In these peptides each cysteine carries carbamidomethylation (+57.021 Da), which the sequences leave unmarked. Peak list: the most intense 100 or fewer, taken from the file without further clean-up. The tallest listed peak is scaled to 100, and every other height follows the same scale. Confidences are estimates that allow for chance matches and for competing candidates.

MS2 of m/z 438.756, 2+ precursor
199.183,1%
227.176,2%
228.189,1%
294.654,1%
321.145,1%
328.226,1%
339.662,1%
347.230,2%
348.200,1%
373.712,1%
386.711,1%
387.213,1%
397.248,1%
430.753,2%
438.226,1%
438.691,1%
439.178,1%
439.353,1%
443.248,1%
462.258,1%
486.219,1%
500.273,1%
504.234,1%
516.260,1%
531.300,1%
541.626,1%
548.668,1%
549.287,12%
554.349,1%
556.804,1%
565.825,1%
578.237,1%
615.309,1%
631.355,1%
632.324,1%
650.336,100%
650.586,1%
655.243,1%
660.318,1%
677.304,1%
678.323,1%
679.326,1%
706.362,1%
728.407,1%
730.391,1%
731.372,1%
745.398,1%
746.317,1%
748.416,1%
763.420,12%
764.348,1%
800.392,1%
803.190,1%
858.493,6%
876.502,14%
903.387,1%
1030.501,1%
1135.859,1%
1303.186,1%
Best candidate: LITSDK[Lactyl]K
Estimated confidence: 0.70
Also possible: none
Peaks accounted for:
mz,ion
347.23,y2
462.26,y3
549.29,y4
650.34,y5
763.42,y6
227.18,b2
328.23,b3
730.39,b6
632.32,y5-H2O
397.25,b4-H2O
199.18,a2
876.50,prec
504.23,int TSDK[Lactyl]

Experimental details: Sample from Mus musculus. Sample details: material: kidney. Enzymatic digestion was performed using trypsin. Instrument for these spectra: timsTOF Pro. Where isotope peaks gave a fragment's charge, it was converted to its singly charged m/z.